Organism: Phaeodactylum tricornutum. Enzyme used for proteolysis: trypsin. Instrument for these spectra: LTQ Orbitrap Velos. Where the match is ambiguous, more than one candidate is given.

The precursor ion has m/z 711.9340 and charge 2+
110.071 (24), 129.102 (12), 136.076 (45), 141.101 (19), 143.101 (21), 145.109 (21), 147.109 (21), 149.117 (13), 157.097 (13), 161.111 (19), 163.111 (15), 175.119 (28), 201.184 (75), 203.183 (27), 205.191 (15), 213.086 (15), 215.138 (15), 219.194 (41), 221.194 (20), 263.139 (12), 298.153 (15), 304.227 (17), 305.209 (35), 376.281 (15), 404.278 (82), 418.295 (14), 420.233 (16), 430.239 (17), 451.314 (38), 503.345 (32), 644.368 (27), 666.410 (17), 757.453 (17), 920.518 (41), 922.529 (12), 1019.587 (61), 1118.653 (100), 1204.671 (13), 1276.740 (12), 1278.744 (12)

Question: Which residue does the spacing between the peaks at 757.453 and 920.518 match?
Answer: Between the peaks lies a gap of 163.065, matching tyrosine (Y), for which the residue mass is 163.063.

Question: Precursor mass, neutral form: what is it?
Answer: That works out to 1421.853 Da: (m/z − 1.00728) × 2.

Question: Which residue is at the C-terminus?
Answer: P, that is, proline.

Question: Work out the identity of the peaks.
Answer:
mz,ion
430.24,y4+
644.37,y6+
757.45,y7+
920.52,y8+
1019.59,y9+
404.28,b1+
503.35,b2+
666.41,b3+
376.28,a1+
136.08,imm Y
305.21,whole tag

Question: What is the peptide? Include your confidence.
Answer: {"[+304.2054]-VVYITLGTRP": "99%"}

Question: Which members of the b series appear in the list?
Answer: b1, b2 and b3.